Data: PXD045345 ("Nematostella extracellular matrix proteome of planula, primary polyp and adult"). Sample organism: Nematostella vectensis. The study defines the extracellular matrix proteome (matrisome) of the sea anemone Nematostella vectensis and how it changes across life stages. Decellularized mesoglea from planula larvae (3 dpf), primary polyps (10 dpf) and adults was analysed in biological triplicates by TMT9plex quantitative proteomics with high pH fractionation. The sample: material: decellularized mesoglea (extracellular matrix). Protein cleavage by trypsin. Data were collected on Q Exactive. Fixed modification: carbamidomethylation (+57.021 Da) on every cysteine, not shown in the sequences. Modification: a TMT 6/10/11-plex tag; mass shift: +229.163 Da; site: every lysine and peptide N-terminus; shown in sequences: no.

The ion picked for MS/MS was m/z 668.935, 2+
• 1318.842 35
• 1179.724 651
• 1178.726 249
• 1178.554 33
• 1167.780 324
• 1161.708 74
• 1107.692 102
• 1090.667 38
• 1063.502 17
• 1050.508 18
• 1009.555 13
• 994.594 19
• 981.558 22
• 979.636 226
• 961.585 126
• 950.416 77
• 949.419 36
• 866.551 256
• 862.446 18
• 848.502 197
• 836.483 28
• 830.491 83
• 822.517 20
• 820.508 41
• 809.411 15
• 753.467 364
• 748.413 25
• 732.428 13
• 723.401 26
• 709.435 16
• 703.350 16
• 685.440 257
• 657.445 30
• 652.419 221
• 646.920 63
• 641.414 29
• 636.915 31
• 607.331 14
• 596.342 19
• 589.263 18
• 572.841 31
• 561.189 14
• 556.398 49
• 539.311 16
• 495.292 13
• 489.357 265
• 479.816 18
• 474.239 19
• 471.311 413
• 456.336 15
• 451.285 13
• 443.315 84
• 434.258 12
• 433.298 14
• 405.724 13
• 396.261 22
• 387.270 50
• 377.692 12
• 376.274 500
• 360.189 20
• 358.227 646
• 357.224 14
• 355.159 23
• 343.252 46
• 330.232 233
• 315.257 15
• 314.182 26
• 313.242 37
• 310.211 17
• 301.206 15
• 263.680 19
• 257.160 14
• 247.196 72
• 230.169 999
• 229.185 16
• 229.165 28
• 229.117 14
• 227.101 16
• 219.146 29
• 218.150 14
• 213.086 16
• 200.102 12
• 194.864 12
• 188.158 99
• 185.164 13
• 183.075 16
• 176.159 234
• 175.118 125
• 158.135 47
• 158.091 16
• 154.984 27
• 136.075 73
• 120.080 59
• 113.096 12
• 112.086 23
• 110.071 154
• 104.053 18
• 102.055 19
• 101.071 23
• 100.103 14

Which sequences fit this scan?
QLLTYIK (99%)

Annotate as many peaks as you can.
y1 at 376.274; y2 at 489.357; y3 at 652.419; y4 at 753.467; y5 at 866.551; y6 at 979.636; b1 at 358.227; b2 at 471.311; b4 at 685.440; b5 at 848.502; b6 at 961.585; b5-H2O at 830.491; a1 at 330.232; a2 at 443.315; a3 at 556.398; a4 at 657.445; a5 at 820.508; imm Q at 101.071; imm Y at 136.075; cleaved tag at 230.169

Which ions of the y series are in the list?
y1, y2, y3, y4, y5 and y6.

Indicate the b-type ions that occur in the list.
b1, b2, b4, b5 and b6.